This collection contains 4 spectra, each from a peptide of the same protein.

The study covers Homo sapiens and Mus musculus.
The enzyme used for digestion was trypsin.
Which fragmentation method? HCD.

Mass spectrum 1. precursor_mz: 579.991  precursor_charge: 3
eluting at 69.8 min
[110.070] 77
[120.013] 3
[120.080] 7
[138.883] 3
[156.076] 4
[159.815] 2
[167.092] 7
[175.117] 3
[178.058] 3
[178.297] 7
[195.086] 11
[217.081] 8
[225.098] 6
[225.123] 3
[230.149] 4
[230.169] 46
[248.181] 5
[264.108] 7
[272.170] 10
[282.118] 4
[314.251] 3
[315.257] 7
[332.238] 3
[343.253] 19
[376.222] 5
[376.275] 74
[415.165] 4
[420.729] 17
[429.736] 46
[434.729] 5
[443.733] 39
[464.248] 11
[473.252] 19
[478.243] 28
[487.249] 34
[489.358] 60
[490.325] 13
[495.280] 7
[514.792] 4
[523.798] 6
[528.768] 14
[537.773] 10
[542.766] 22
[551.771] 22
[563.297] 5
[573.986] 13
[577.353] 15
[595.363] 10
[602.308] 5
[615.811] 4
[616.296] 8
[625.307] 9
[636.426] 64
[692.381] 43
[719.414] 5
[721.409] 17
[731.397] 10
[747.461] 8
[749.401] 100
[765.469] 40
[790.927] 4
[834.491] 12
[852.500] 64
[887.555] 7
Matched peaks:
* 376.275 = y1
* 489.358 = y2
* 636.426 = y3
* 765.469 = y4
* 852.500 = y5
* 495.280 = y6^2+
* 523.798 = y7^2+
* 343.253 = b1
* 490.325 = b2
* 577.353 = b3
* 692.381 = b4
* 749.401 = b5
* 443.733 = b6^2+
* 487.249 = b7^2+
* 551.771 = b8^2+
* 625.307 = b9^2+
* 747.461 = y4-18
* 834.491 = y5-18
* 514.792 = y7-18^2+
* 615.811 = y9-18^2+
* 731.397 = b5-18
* 434.729 = b6-18^2+
* 478.243 = b7-18^2+
* 542.766 = b8-18^2+
* 616.296 = b9-18^2+
* 315.257 = a1
* 721.409 = a5
* 573.986 = precursor-18^3+
* 167.092 = internal GH-28
* 195.086 = internal GH
* 217.081 = internal SE
* 225.098 = internal HS
* 264.108 = internal GHS-18
* 282.118 = internal GHS
* 110.070 = imm H
* 120.080 = imm F
* 230.169 = intact tag
Peptide call: [TMT6plex]-LFSDGHSEFLK[TMT6plex] (very high, 99%)

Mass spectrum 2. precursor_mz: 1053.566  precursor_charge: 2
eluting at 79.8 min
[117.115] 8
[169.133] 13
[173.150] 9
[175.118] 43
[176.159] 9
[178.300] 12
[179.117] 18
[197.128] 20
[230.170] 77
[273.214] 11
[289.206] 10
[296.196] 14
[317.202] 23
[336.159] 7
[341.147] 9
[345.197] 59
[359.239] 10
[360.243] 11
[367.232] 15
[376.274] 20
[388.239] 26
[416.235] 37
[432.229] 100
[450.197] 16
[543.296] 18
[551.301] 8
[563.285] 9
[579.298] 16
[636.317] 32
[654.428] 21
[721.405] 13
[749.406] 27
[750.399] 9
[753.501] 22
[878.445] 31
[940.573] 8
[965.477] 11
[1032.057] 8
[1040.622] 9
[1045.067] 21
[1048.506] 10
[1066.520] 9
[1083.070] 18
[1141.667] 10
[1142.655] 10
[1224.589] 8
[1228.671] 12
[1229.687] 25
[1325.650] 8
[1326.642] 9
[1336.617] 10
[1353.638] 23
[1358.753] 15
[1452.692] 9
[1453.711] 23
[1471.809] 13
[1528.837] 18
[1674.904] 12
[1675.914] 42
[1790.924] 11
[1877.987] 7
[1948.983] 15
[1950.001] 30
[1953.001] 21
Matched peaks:
* 175.118 = y1
* 359.239 = y3
* 654.428 = y6
* 753.501 = y7
* 1040.622 = y10
* 1141.667 = y11
* 1228.671 = y12
* 1674.904 = y16
* 317.202 = b1
* 432.229 = b2
* 579.298 = b3
* 636.317 = b4
* 749.406 = b5
* 878.445 = b6
* 965.477 = b7
* 1066.520 = b8
* 1224.589 = b10
* 1353.638 = b11
* 1452.692 = b12
* 1048.506 = b8-18
* 289.206 = a1
* 551.301 = a3
* 721.405 = a5
* 1045.067 = precursor-17^2+
* 296.196 = internal VPV
* 367.232 = internal PVVA
* 230.170 = intact tag
Peptide call: [TMT6plex]-SDFGLESTTGEVPVVAIR (very high, 99%)

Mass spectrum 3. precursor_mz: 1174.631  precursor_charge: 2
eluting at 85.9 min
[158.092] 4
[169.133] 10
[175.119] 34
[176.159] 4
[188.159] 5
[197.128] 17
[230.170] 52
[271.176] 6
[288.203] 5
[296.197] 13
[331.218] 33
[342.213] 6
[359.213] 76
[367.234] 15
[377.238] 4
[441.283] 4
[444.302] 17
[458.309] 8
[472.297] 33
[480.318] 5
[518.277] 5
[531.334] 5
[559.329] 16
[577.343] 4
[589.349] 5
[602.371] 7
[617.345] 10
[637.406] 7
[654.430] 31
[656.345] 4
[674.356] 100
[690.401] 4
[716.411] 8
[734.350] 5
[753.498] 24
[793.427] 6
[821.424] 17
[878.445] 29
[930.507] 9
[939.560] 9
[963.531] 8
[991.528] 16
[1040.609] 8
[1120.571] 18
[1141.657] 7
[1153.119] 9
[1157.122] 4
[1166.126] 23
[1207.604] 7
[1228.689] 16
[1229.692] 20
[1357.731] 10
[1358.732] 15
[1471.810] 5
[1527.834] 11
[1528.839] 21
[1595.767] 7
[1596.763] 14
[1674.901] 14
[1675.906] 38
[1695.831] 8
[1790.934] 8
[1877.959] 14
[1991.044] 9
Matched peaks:
* 175.119 = y1
* 288.203 = y2
* 458.309 = y4
* 654.430 = y6
* 753.498 = y7
* 939.560 = y9
* 1040.609 = y10
* 1141.657 = y11
* 1228.689 = y12
* 1357.731 = y13
* 1527.834 = y15
* 1674.901 = y16
* 359.213 = b1
* 472.297 = b2
* 559.329 = b3
* 674.356 = b4
* 821.424 = b5
* 878.445 = b6
* 991.528 = b7
* 1120.571 = b8
* 1207.604 = b9
* 1595.767 = b13
* 158.092 = y1-17
* 271.176 = y2-17
* 342.213 = y3-17
* 441.283 = y4-17
* 637.406 = y6-17
* 656.345 = b4-18
* 331.218 = a1
* 444.302 = a2
* 531.334 = a3
* 793.427 = a5
* 963.531 = a7
* 1166.126 = precursor-17^2+
* 169.133 = internal VP-28
* 197.128 = internal VP
* 296.197 = internal VPV
* 367.234 = internal PVVA
* 480.318 = internal PVVAI
* 230.170 = intact tag
* 1229.692 = y12 13C
* 1358.732 = y13 13C
Peptide call: [TMT6plex]-ELSDFGLESTTGEVPVVAIR (very high, 99%)

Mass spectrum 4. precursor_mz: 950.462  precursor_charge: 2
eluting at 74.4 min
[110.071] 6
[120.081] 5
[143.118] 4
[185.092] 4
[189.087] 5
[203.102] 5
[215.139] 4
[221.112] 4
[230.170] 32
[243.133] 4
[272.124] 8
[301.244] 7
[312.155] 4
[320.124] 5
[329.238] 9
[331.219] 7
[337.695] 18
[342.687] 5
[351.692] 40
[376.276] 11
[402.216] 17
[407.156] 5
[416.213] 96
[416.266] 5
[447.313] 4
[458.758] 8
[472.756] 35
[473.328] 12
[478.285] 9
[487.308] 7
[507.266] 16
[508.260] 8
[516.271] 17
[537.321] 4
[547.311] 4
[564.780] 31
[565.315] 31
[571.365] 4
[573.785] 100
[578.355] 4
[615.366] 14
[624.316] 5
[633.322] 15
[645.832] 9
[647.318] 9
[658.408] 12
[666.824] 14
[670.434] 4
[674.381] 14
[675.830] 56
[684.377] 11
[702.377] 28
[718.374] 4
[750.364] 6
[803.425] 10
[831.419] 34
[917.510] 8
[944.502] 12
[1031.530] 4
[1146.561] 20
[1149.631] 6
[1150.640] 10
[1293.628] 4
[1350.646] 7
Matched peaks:
* 221.112 = y2
* 331.219 = b1
* 478.285 = b2
* 565.315 = b3
* 702.377 = b4
* 831.419 = b5
* 944.502 = b6
* 1031.530 = b7
* 516.271 = b7^2+
* 1146.561 = b8
* 573.785 = b8^2+
* 1293.628 = b9
* 647.318 = b9^2+
* 1350.646 = b10
* 675.830 = b10^2+
* 203.102 = y2-18
* 547.311 = b3-18
* 507.266 = b7-18^2+
* 564.780 = b8-18^2+
* 666.824 = b10-18^2+
* 537.321 = a3
* 674.381 = a4
* 803.425 = a5
* 189.087 = internal ST
* 215.139 = internal EL-28
* 243.133 = internal EL
* 320.124 = internal DFG
* 407.156 = internal SDFG
* 110.071 = imm H
* 120.081 = imm F
* 230.170 = intact tag
Peptide call: [TMT6plex]-TFSHELSDFGLESTT (very high, 99%)

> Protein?
Protein disulfide-isomerase A3 (Pdia3, P27773, Mus musculus).

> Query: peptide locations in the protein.
LFSDGHSEFLK (163-173), TFSHELSDFGLESTT (306-320), ELSDFGLESTTGEVPVVAIR (310-329), SDFGLESTTGEVPVVAIR (312-329).

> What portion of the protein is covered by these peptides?
Coverage 7% (35/505 residues).